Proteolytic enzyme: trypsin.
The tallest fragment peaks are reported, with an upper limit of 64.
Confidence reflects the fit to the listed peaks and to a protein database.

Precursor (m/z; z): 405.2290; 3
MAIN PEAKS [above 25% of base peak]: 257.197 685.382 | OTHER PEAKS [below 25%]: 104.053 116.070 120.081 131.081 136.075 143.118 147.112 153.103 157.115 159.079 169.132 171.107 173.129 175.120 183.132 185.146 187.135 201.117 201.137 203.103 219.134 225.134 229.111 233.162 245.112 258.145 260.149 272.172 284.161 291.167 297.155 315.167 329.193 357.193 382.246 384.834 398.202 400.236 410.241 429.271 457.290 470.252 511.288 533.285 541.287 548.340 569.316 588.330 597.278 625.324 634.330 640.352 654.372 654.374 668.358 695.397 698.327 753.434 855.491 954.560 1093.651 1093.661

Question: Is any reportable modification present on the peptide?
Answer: The answer is no.

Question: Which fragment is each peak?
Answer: 104.05 Imm-M, 131.08 a2, 159.08 b2, 175.12 y1, 258.15 internal GTV, 315.17 internal GTVG, 329.19 y3, 398.20 b5-H2O, 457.29 y4, 511.29 b6-H2O, 588.33 y5, 668.36 y6-NH3, 685.38 y6, 855.49 y8, 954.56 y9

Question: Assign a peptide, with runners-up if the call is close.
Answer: TGTVGIPMKPGR
Confidence in the match: 0.99